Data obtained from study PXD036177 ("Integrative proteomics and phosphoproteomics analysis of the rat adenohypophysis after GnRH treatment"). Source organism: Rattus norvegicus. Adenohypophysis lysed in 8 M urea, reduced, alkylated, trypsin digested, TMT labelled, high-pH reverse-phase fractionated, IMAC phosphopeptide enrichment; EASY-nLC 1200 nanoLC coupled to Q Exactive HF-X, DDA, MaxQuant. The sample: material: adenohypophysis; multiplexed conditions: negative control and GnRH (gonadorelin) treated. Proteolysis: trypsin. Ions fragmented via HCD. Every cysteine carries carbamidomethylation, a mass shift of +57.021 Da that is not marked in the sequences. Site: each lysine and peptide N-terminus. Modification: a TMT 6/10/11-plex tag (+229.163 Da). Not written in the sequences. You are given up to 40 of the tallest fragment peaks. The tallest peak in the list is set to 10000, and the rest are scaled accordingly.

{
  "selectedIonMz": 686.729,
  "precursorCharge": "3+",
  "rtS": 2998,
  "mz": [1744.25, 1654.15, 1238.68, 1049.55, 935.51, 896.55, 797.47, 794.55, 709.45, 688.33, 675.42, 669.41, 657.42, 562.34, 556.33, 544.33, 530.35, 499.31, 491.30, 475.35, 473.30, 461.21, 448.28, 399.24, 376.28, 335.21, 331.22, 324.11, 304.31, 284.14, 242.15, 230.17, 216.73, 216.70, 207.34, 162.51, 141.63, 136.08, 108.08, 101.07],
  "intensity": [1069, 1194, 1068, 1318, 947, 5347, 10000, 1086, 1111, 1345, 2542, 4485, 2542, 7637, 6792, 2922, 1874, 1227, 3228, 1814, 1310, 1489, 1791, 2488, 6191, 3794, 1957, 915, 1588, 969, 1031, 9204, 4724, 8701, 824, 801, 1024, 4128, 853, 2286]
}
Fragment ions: no assignments
Best hit: none found